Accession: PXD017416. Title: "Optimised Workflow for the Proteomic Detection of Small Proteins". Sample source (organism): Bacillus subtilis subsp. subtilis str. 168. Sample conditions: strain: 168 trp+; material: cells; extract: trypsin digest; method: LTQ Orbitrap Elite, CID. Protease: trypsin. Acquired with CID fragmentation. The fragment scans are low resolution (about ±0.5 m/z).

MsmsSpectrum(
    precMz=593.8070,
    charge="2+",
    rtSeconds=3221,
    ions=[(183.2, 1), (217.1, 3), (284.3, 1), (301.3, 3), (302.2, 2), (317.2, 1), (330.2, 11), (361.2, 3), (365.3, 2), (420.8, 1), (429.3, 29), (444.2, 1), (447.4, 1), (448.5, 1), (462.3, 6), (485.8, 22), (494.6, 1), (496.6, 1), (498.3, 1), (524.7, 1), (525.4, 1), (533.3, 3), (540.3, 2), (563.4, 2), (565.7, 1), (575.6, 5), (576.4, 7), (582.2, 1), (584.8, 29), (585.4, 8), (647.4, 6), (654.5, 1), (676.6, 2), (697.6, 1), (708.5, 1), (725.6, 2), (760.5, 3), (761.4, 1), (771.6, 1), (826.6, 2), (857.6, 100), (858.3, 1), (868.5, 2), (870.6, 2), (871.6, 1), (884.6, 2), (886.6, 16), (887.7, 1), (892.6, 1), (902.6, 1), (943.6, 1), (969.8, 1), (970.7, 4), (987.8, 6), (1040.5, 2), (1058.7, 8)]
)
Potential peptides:
* TDIPLNATGER (99%)
Mods: none
Calculated monoisotopic mass: 1185.5990 Da
Intensity explained: 69%
Backbone bonds with an ion: 7 of 10
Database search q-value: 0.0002
Observed mass: 1185.599 Da
Annotated peaks:
- y3, 361.2
- y4, 462.3
- y5, 533.3
- y6, 647.4
- y7, 760.5
- y8, 857.6
- y8^2, 429.3
- y9, 970.7
- y9^2, 485.8
- b2, 217.1
- b3, 330.2
- b7, 725.6
- prec-H2O^2, 584.8
- y7+i, 761.4